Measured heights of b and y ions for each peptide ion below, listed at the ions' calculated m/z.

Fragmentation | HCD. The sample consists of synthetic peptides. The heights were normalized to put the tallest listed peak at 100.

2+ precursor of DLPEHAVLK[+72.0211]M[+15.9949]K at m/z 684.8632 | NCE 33
m/z: 147.113 | I: 17 [y1],
m/z: 229.118 | I: 29 [b2],
m/z: 294.148 | I: 22 [y2],
m/z: 326.171 | I: 4 [b3],
m/z: 455.214 | I: 2 [b4],
m/z: 457.760 | I: 45 [y7 2+],
m/z: 494.264 | I: 16 [y3],
m/z: 522.281 | I: 6 [y8 2+],
m/z: 538.293 | I: 1 [b9 2+],
m/z: 570.808 | I: 100 [y9 2+],
m/z: 592.273 | I: 7 [b5],
m/z: 607.348 | I: 19 [y4],
m/z: 627.350 | I: 14 [y10 2+],
m/z: 663.310 | I: 11 [b6],
m/z: 706.417 | I: 19 [y5],
m/z: 762.378 | I: 15 [b7],
m/z: 777.454 | I: 31 [y6],
m/z: 875.462 | I: 12 [b8],
m/z: 914.513 | I: 26 [y7],
m/z: 1043.555 | I: 9 [y8],
m/z: 1075.578 | I: 9 [b9],
m/z: 1222.614 | I: 2 [b10]

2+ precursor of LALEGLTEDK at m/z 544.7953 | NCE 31
m/z: 147.113 | I: 29 [y1],
m/z: 185.128 | I: 100 [b2],
m/z: 262.140 | I: 19 [y2],
m/z: 298.213 | I: 15 [b3],
m/z: 303.161 | I: 1 [y5 2+],
m/z: 391.182 | I: 17 [y3],
m/z: 427.255 | I: 2 [b4],
m/z: 484.277 | I: 3 [b5],
m/z: 492.230 | I: 21 [y4],
m/z: 605.314 | I: 6 [y5],
m/z: 662.336 | I: 79 [y6],
m/z: 791.378 | I: 52 [y7],
m/z: 904.462 | I: 77 [y8],
m/z: 975.499 | I: 46 [y9]

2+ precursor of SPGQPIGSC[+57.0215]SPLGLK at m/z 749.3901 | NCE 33
m/z: 147.113 | I: 13 [y1],
m/z: 185.092 | I: 19 [b2],
m/z: 242.114 | I: 11 [b3],
m/z: 260.197 | I: 4 [y2],
m/z: 317.218 | I: 6 [y3],
m/z: 370.172 | I: 38 [b4],
m/z: 527.355 | I: 19 [y5],
m/z: 564.808 | I: 14 [y11 2+],
m/z: 614.387 | I: 7 [y6],
m/z: 705.874 | I: 5 [y14 2+],
m/z: 774.418 | I: 4 [y7],
m/z: 861.450 | I: 9 [y8],
m/z: 918.471 | I: 39 [y9],
m/z: 1031.555 | I: 9 [y10],
m/z: 1128.608 | I: 100 [y11],
m/z: 1313.688 | I: 6 [y13]

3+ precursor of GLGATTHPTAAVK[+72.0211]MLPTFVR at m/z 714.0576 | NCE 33
m/z: 171.113 | I: 8 [b2],
m/z: 175.119 | I: 15 [y1],
m/z: 228.134 | I: 5 [b3],
m/z: 274.187 | I: 2 [y2],
m/z: 299.171 | I: 2 [b4],
m/z: 310.182 | I: 13 [y5 2+],
m/z: 366.724 | I: 1 [y6 2+],
m/z: 400.219 | I: 1 [b5],
m/z: 421.256 | I: 5 [y3],
m/z: 489.754 | I: 1 [b11 2+],
m/z: 522.303 | I: 6 [y4],
m/z: 532.302 | I: 1 [y8 2+],
m/z: 619.356 | I: 100 [y5],
m/z: 638.326 | I: 11 [b7],
m/z: 639.346 | I: 6 [b13 2+],
m/z: 704.866 | I: 1 [b14 2+],
m/z: 732.440 | I: 32 [y6],
m/z: 820.453 | I: 1 [y14 2+],
m/z: 836.426 | I: 2 [b9],
m/z: 863.481 | I: 49 [y7],
m/z: 907.463 | I: 9 [b10],
m/z: 978.500 | I: 24 [b11],
m/z: 985.530 | I: 5 [y18 2+],
m/z: 1063.597 | I: 21 [y8],
m/z: 1077.569 | I: 31 [b12],
m/z: 1162.665 | I: 4 [y9],
m/z: 1233.702 | I: 1 [y10],
m/z: 1277.685 | I: 11 [b13],
m/z: 1304.740 | I: 1 [y11],
m/z: 1405.787 | I: 1 [y12],
m/z: 1408.725 | I: 7 [b14],
m/z: 1502.840 | I: 10 [y13],
m/z: 1521.809 | I: 2 [b15]

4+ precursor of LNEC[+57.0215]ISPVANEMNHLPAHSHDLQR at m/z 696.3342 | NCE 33
m/z: 175.119 | I: 30 [y1],
m/z: 228.134 | I: 54 [b2],
m/z: 266.148 | I: 4 [y4 2+],
m/z: 303.178 | I: 2 [y2],
m/z: 357.177 | I: 27 [b3],
m/z: 378.193 | I: 4 [y6 2+],
m/z: 416.262 | I: 18 [y3],
m/z: 437.562 | I: 2 [y11 3+],
m/z: 446.723 | I: 8 [y7 2+],
m/z: 482.241 | I: 2 [y8 2+],
m/z: 517.208 | I: 9 [b4],
m/z: 530.768 | I: 36 [y9 2+],
m/z: 587.310 | I: 9 [y10 2+],
m/z: 600.285 | I: 4 [y15 3+],
m/z: 623.964 | I: 9 [y16 3+],
m/z: 655.839 | I: 6 [y11 2+],
m/z: 656.987 | I: 5 [y17 3+],
m/z: 668.347 | I: 14 [y5],
m/z: 689.338 | I: 43 [y18 3+],
m/z: 712.861 | I: 8 [y12 2+],
m/z: 718.348 | I: 26 [y19 3+],
m/z: 755.379 | I: 20 [y6],
m/z: 778.381 | I: 12 [y13 2+],
m/z: 842.902 | I: 10 [y14 2+],
m/z: 892.438 | I: 9 [y7],
m/z: 899.924 | I: 22 [y15 2+],
m/z: 935.442 | I: 61 [y16 2+],
m/z: 963.476 | I: 4 [y8],
m/z: 984.977 | I: 21 [y17 2+],
m/z: 1033.503 | I: 46 [y18 2+],
m/z: 1060.528 | I: 100 [y9],
m/z: 1077.019 | I: 37 [y19 2+],
m/z: 1133.561 | I: 7 [y20 2+],
m/z: 1173.612 | I: 13 [y10],
m/z: 1310.671 | I: 4 [y11],
m/z: 1424.714 | I: 4 [y12],
m/z: 1555.755 | I: 2 [y13]

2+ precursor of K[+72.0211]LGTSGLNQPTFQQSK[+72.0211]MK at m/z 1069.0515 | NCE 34
m/z: 147.113 | I: 15 [y1],
m/z: 278.153 | I: 10 [y2],
m/z: 314.207 | I: 23 [b2],
m/z: 371.229 | I: 14 [b3],
m/z: 486.261 | I: 11 [b9 2+],
m/z: 565.301 | I: 20 [y4],
m/z: 693.360 | I: 16 [y5],
m/z: 968.487 | I: 15 [y7],
m/z: 971.516 | I: 15 [b9],
m/z: 1166.587 | I: 100 [y9],
m/z: 1294.646 | I: 12 [y10],
m/z: 1408.689 | I: 10 [y11]

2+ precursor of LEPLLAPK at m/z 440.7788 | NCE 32
m/z: 147.113 | I: 13 [y1],
m/z: 243.134 | I: 48 [b2],
m/z: 244.166 | I: 38 [y2],
m/z: 315.203 | I: 21 [y3],
m/z: 319.715 | I: 84 [y6 2+],
m/z: 340.187 | I: 1 [b3],
m/z: 428.287 | I: 18 [y4],
m/z: 541.371 | I: 9 [y5],
m/z: 566.355 | I: 1 [b5],
m/z: 637.392 | I: 1 [b6],
m/z: 638.424 | I: 100 [y6],
m/z: 767.466 | I: 3 [y7]

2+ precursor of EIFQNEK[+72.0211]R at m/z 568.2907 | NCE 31
m/z: 175.119 | I: 26 [y1],
m/z: 243.134 | I: 36 [b2],
m/z: 309.664 | I: 1 [y4 2+],
m/z: 373.693 | I: 7 [y5 2+],
m/z: 375.235 | I: 29 [y2],
m/z: 447.227 | I: 18 [y6 2+],
m/z: 503.769 | I: 1 [y7 2+],
m/z: 504.278 | I: 20 [y3],
m/z: 518.261 | I: 1 [b4],
m/z: 618.321 | I: 95 [y4],
m/z: 632.304 | I: 1 [b5],
m/z: 746.379 | I: 60 [y5],
m/z: 761.346 | I: 1 [b6],
m/z: 893.448 | I: 100 [y6],
m/z: 961.463 | I: 1 [b7],
m/z: 1006.532 | I: 2 [y7]

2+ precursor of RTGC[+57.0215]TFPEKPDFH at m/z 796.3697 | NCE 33
m/z: 156.077 | I: 100 [y1],
m/z: 303.145 | I: 60 [y2],
m/z: 418.172 | I: 8 [y3],
m/z: 515.225 | I: 63 [y4],
m/z: 576.256 | I: 10 [b5],
m/z: 587.787 | I: 4 [b10 2+],
m/z: 643.320 | I: 8 [y5],
m/z: 645.301 | I: 8 [b11 2+],
m/z: 718.835 | I: 7 [b12 2+],
m/z: 723.324 | I: 43 [b6],
m/z: 869.415 | I: 9 [y7],
m/z: 949.420 | I: 43 [b8],
m/z: 1077.515 | I: 77 [b9],
m/z: 1289.594 | I: 54 [b11],
m/z: 1436.663 | I: 16 [b12]

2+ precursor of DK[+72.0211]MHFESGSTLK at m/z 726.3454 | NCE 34
m/z: 147.113 | I: 73 [y1],
m/z: 260.197 | I: 42 [y2],
m/z: 316.150 | I: 94 [b2],
m/z: 361.245 | I: 17 [y3],
m/z: 447.191 | I: 32 [b3],
m/z: 503.254 | I: 67 [y9 2+],
m/z: 505.298 | I: 12 [y5],
m/z: 568.774 | I: 18 [y10 2+],
m/z: 584.250 | I: 59 [b4],
m/z: 592.330 | I: 30 [y6],
m/z: 668.832 | I: 27 [y11 2+],
m/z: 721.373 | I: 49 [y7],
m/z: 731.318 | I: 31 [b5],
m/z: 860.361 | I: 33 [b6],
m/z: 868.441 | I: 100 [y8],
m/z: 947.393 | I: 14 [b7],
m/z: 1004.414 | I: 23 [b8],
m/z: 1005.500 | I: 76 [y9],
m/z: 1091.446 | I: 12 [b9],
m/z: 1136.541 | I: 57 [y10],
m/z: 1192.494 | I: 17 [b10],
m/z: 1305.578 | I: 10 [b11]

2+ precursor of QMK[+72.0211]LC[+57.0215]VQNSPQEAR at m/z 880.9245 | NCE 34
m/z: 175.119 | I: 100 [y1],
m/z: 246.156 | I: 17 [y2],
m/z: 260.106 | I: 13 [b2],
m/z: 460.222 | I: 20 [b3],
m/z: 600.310 | I: 21 [y5],
m/z: 687.342 | I: 15 [y6],
m/z: 801.385 | I: 17 [y7],
m/z: 816.895 | I: 5 [y13 2+],
m/z: 929.444 | I: 26 [y8],
m/z: 1028.512 | I: 23 [y9]

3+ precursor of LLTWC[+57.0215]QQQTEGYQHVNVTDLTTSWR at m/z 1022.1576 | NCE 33
m/z: 175.119 | I: 38 [y1],
m/z: 227.175 | I: 100 [b2],
m/z: 328.223 | I: 35 [b3],
m/z: 549.278 | I: 14 [y4],
m/z: 650.326 | I: 17 [y5],
m/z: 763.410 | I: 56 [y6],
m/z: 878.437 | I: 23 [y7],
m/z: 888.937 | I: 28 [y15 2+],
m/z: 979.484 | I: 49 [y8],
m/z: 1003.982 | I: 19 [y17 2+],
m/z: 1078.553 | I: 30 [y9],
m/z: 1132.041 | I: 16 [y19 2+],
m/z: 1192.596 | I: 97 [y10],
m/z: 1276.085 | I: 35 [y21 2+],
m/z: 1291.664 | I: 56 [y11],
m/z: 1428.723 | I: 50 [y12],
m/z: 1508.684 | I: 24 [b12],
m/z: 1776.866 | I: 14 [y15]

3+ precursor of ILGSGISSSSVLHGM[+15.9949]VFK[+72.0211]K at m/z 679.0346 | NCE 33
m/z: 147.113 | I: 28 [y1],
m/z: 227.175 | I: 100 [b2],
m/z: 284.197 | I: 32 [b3],
m/z: 347.229 | I: 69 [y2],
m/z: 371.229 | I: 4 [b4],
m/z: 428.250 | I: 18 [b5],
m/z: 467.744 | I: 15 [y7 2+],
m/z: 494.297 | I: 39 [y3],
m/z: 524.286 | I: 5 [y8 2+],
m/z: 541.334 | I: 3 [b6],
m/z: 593.366 | I: 13 [y4],
m/z: 617.337 | I: 5 [y10 2+],
m/z: 660.853 | I: 16 [y11 2+],
m/z: 704.369 | I: 31 [y12 2+],
m/z: 740.401 | I: 6 [y5],
m/z: 747.885 | I: 84 [y13 2+],
m/z: 797.423 | I: 64 [y6],
m/z: 804.427 | I: 14 [y14 2+],
m/z: 832.937 | I: 23 [y15 2+],
m/z: 876.453 | I: 14 [y16 2+],
m/z: 904.964 | I: 98 [y17 2+],
m/z: 934.482 | I: 77 [y7],
m/z: 961.506 | I: 21 [y18 2+],
m/z: 1047.566 | I: 50 [y8],
m/z: 1146.634 | I: 15 [y9],
m/z: 1233.666 | I: 17 [y10],
m/z: 1238.674 | I: 3 [b13],
m/z: 1320.698 | I: 19 [y11],
m/z: 1407.730 | I: 21 [y12],
m/z: 1494.762 | I: 35 [y13],
m/z: 1664.868 | I: 3 [y15]

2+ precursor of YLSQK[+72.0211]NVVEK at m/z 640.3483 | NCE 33
m/z: 147.113 | I: 18 [y1],
m/z: 276.155 | I: 15 [y2],
m/z: 277.155 | I: 25 [b2],
m/z: 364.187 | I: 5 [b3],
m/z: 375.224 | I: 16 [y3],
m/z: 458.759 | I: 3 [y7 2+],
m/z: 474.292 | I: 6 [y4],
m/z: 502.275 | I: 5 [y8 2+],
m/z: 502.774 | I: 3 [b8 2+],
m/z: 558.817 | I: 2 [y9 2+],
m/z: 567.295 | I: 2 [b9 2+],
m/z: 588.335 | I: 22 [y5],
m/z: 788.451 | I: 32 [y6],
m/z: 806.404 | I: 1 [b6],
m/z: 905.473 | I: 2 [b7],
m/z: 916.510 | I: 9 [y7],
m/z: 1003.542 | I: 100 [y8],
m/z: 1004.541 | I: 37 [b8],
m/z: 1116.626 | I: 8 [y9],
m/z: 1133.584 | I: 1 [b9]